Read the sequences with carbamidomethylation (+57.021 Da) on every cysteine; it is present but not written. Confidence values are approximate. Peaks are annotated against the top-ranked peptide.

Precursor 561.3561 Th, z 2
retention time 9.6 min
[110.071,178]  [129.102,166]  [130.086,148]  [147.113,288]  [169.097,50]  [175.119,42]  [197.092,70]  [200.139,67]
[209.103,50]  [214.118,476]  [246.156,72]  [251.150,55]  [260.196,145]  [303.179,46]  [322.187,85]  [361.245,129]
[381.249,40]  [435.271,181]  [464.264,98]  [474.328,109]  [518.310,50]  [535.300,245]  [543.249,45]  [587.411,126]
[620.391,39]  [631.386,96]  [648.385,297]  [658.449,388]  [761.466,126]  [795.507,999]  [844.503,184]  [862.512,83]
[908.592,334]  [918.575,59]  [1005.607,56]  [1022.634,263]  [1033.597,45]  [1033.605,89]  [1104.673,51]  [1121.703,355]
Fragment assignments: 147.113 y1 +K, 260.196 y2 +L, 361.245 y3 +T, 474.328 y4 +I, 587.411 y5 +I, 658.449 y6 +A, 795.507 y7 +H, 908.592 y8 +I, 1022.634 y9 +N, 214.118 b2 +VN, 464.264 b4 +IH, 535.300 b5 +A, 648.385 b6 +I, 761.466 b7 +I, 862.512 b8 +T, 129.102 y1-H2O, 130.086 y1-NH3, 1005.607 y9-NH3, 197.092 b2-NH3, 844.503 b8-H2O, 620.391 a6, 1121.703 precursor, 209.103 int. HA, 251.150 int. IH, 322.187 int. IHA, 435.271 int. IHAI, 110.071 immonium H
Proposed sequence: VNIHAIITLK
Confidence in the match: 99%
Chemical formula: C52H92N14O13 | Backbone bonds with an ion: 9 of 9 | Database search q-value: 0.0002

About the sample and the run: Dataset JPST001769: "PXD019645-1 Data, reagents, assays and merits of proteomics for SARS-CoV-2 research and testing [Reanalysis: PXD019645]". Digestion: trypsin. The mass spectrometer was Orbitrap Fusion Lumos.